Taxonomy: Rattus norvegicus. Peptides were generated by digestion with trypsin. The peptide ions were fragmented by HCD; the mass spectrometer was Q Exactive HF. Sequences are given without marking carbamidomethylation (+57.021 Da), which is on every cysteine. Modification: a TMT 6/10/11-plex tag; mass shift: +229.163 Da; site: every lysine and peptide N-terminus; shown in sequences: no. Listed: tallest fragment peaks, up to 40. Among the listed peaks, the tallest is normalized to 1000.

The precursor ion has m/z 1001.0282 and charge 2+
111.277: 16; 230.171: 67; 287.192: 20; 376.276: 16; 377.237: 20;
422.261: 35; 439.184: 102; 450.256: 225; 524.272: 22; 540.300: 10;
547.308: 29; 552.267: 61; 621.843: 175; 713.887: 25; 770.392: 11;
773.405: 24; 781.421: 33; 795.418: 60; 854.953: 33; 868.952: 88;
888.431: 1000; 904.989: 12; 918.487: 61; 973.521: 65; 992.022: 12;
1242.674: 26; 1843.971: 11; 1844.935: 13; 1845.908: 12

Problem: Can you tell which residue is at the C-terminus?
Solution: Phenylalanine, written F.

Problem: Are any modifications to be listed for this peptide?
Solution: No, none.

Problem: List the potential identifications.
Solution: FYTEKDPSYFVF [confident]

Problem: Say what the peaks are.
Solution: {"cleaved tag": 230.171, "b_1": 377.237, "b_2": 540.300, "b_6++": 621.843, "b_8++": 713.887, "b_4": 770.392, "b_9++": 795.418, "b_10++": 868.952, "b_11++": 918.487, "p-H2O++": 992.022, "b_6": 1242.674}

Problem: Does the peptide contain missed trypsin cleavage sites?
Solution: Missed after K5; count 1.

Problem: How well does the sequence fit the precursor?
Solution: That is an error of +4.1 ppm, since the calculated m/z is 1001.0241.

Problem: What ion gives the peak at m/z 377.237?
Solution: m/z 377.237: b_1, the first residue (F), charge 1+.